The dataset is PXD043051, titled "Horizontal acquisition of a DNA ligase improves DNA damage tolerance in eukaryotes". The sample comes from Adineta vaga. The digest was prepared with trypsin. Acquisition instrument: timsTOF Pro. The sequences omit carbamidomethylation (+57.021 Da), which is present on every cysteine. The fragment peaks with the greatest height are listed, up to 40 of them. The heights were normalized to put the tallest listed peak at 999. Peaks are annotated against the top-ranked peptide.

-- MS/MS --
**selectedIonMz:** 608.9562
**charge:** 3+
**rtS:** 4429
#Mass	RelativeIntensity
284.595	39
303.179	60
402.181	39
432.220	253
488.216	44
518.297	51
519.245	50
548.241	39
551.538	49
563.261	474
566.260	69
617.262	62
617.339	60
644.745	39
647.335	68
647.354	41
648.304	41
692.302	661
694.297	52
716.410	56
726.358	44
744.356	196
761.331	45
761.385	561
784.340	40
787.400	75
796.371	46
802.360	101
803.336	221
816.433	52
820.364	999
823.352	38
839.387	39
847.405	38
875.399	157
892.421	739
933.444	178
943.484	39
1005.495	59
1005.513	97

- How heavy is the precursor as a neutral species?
  The value is 1823.847 Da, the product of (m/z − 1.00728) and 3.

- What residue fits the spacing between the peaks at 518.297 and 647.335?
  Here the gap is 129.038, a match for glutamate (E) with its residue mass of 129.043.

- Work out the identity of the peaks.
  - 303.18: y(2)+ +QR
- 432.22: y(3)+ +E
- 563.26: y(4)+ +M
- 692.30: y(5)+ +E
- 820.36: y(6)+ +Q
- 933.44: y(7)+ +L
- 566.26: y(13)+++
- 518.30: b(4)+
- 647.34: b(5)+ +E
- 761.39: b(6)+ +N
- 892.42: b(7)+ +M
- 1005.51: b(8)+ +L
- 802.36: y(6)-H2O+
- 803.34: y(6)-NH3+
- 744.36: b(6)-NH3+
- 875.40: b(7)-NH3+
- 488.22: internal-LENM
- 519.25: internal-FELE

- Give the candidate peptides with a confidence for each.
  KFELENMLQEMEQR (prob. 99%)